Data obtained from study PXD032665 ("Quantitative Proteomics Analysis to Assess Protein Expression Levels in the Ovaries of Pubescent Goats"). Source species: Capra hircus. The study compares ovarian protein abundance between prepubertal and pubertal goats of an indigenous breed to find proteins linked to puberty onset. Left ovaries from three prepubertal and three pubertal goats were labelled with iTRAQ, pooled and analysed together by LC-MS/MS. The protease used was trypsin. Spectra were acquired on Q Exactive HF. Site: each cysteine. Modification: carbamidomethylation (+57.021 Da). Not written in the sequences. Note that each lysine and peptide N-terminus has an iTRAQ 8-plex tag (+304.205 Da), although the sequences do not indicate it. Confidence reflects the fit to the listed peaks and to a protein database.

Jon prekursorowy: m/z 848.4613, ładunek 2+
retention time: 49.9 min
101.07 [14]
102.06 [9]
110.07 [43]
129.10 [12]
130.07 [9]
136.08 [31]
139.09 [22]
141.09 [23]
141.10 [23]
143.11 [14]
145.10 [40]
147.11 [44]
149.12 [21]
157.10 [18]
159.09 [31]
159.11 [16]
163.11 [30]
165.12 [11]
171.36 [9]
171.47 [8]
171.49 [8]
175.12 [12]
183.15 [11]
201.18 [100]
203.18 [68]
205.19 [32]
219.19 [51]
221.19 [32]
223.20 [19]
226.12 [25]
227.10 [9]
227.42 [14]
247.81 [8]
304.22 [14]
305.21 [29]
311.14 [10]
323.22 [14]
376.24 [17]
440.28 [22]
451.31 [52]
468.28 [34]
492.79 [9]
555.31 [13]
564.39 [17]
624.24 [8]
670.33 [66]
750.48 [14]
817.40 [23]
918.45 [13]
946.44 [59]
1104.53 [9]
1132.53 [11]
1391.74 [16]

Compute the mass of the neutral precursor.
The neutral mass is 1694.908 Da, from (m/z − 1.00728) × 2.

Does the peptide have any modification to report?
None to report.

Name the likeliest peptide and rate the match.
YSDFEWLK
ID confidence: 99%
Also possible: n/a

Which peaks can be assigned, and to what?
* 102.06 = Imm-E
* 136.08 = Imm-Y
* 159.09 = Imm-W
* 305.21 = tag ion
* 440.28 = a1
* 451.31 = y1
* 468.28 = b1
* 555.31 = b2
* 564.39 = y2
* 670.33 = b3
* 750.48 = y3
* 817.40 = b4
* 918.45 = a5
* 946.44 = b5
* 1104.53 = a6
* 1132.53 = b6

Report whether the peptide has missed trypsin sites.
None were missed.

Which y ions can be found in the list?
y1, y2 and y3.